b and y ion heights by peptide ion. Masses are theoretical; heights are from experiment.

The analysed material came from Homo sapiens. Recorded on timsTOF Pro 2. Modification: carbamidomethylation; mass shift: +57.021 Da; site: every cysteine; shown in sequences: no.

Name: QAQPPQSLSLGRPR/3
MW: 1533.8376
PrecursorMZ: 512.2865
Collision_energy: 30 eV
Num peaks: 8
272.172 4 y2
428.273 18 y3
485.294 2 y4
632.344 2 b12^2
668.378 8 y12^2
685.410 100 y6
798.494 9 y7
850.442 2 b8

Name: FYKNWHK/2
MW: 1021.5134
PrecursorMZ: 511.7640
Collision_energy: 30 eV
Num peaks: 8
284.172 19 y2
470.251 61 y3
553.277 40 b4
584.294 100 y4
712.389 40 y5
739.356 16 b5
875.452 30 y6
876.415 17 b6

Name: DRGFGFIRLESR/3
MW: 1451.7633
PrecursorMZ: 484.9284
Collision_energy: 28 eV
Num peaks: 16
262.151 76 y2
272.135 50 b2
329.157 56 b3
391.194 65 y3
460.769 12 y7^2
475.254 60 b8^2
489.280 50 y8^2
504.278 89 y4
531.796 71 b9^2
533.247 56 b5
562.814 27 y9^2
591.325 100 y10^2
596.317 57 b10^2
660.379 51 y5
680.315 62 b6
793.399 25 b7

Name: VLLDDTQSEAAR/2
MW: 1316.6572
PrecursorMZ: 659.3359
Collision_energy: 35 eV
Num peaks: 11
317.193 40 y3
441.271 32 b4
446.236 61 y4
533.268 81 y5
661.326 77 y6
762.374 30 y7
785.404 37 b7
877.401 52 y8
992.428 76 y9
1105.512 100 y10
1218.596 19 y11

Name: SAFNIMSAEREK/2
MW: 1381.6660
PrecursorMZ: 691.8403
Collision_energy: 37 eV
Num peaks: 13
276.155 66 y2
306.145 11 b3
420.188 46 b4
432.257 22 y3
533.272 41 b5
561.299 37 y4
632.336 36 y5
719.368 51 y6
751.344 48 b7
850.409 100 y7
963.493 46 y8
1077.536 20 y9
1224.604 31 y10

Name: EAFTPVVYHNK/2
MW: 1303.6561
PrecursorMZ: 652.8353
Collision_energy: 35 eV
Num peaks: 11
201.087 100 b2
261.156 49 y2
348.155 22 b3
398.215 37 y3
449.203 21 b4
561.278 49 y4
660.346 56 y5
759.415 49 y6
856.468 50 y7
957.515 11 y8
1104.584 9 y9

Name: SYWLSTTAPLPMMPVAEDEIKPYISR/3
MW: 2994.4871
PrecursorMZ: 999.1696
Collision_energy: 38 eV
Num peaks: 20
437.182 45 b3
550.266 63 b4
635.351 51 y5
637.298 27 b5
660.843 45 y11^2
738.346 84 b6
758.904 43 y13^2
839.393 12 b7
910.430 63 b8
938.471 58 y16^2
995.013 30 y17^2
1043.539 100 y18^2
1079.058 78 y19^2
1129.582 16 y20^2
1180.105 13 y21^2
1223.621 61 y22^2
1280.163 47 y23^2
1373.203 63 y24^2
1479.701 12 b13
1516.801 12 y13

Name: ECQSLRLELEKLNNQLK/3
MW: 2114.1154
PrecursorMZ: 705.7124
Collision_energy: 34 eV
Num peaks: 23
290.081 40 b2
388.255 41 y3
429.264 100 y7^2
444.224 17 b7^2
493.785 40 y8^2
502.298 21 y4
508.745 39 b8^2
550.327 34 y9^2
614.848 36 y10^2
616.341 38 y5
671.390 8 y11^2
729.425 80 y6
750.398 45 b12^2
849.499 55 y14^2
857.520 17 y7
887.440 17 b7
913.528 61 y15^2
985.012 34 b16^2
986.563 31 y8
993.544 30 y16^2
1016.483 46 b8
1129.567 8 b9
1258.610 8 b10